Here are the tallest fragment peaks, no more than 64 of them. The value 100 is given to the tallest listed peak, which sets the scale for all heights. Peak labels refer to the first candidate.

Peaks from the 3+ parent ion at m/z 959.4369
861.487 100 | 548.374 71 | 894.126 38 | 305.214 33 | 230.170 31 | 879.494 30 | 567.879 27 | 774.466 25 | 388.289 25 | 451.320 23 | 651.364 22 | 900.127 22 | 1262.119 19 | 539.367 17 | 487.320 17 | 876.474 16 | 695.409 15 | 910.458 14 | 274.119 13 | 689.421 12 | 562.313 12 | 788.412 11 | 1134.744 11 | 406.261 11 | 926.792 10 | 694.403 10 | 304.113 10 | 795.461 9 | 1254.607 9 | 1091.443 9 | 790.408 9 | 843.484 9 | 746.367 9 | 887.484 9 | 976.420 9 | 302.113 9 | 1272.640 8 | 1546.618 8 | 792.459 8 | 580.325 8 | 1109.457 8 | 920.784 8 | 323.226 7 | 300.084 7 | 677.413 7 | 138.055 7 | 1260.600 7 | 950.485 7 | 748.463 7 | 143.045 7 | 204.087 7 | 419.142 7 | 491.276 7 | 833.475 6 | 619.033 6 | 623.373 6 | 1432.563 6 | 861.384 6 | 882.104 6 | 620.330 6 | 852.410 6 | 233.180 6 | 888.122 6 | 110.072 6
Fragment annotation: whole tag = 305.214, y1 = 451.320, b2 = 491.276, y4^2 = 539.367, y2 = 548.374, y5^2 = 567.879, y7^2 = 689.421, b5-98 = 746.367, y9-98^2 = 795.461, b6-98 = 861.384, b7-98 = 976.420, b8-98 = 1091.443, y5 = 1134.744
Sequence: [+304.2071]-GEEGS[+79.9663]DDDET[+79.9663]ENGPK[+304.2071]PK[+304.2071]
Probability correct: 99%
Runners-up: -
Monoisotopic mass: 2875.2983 Da
Error: -3.3 ppm
Explained intensity: 26%
Backbone bonds with an ion: 6 of 16
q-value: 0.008
Protein: RNA polymerase-associated protein CTR9 homolog (CTR9, Q6PD62)
Location: 966-982
Taxon: Homo sapiens
Observed mass: 2875.289 Da

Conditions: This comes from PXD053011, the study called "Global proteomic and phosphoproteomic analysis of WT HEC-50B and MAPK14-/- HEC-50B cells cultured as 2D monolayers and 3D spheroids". In terms of species, the sample is from Homo sapiens. Sample details: strain: HEC-50B; material: cells; time: 12 days culture; extract: phosphopeptides (Fe-NTA enrichment); mixed conditions: wild type and MAPK14 knockout, 2D monolayer and 3D spheroid; fraction: 1. The protease used was trypsin. Instrument: Orbitrap Exploris 480 (fragmentation by HCD).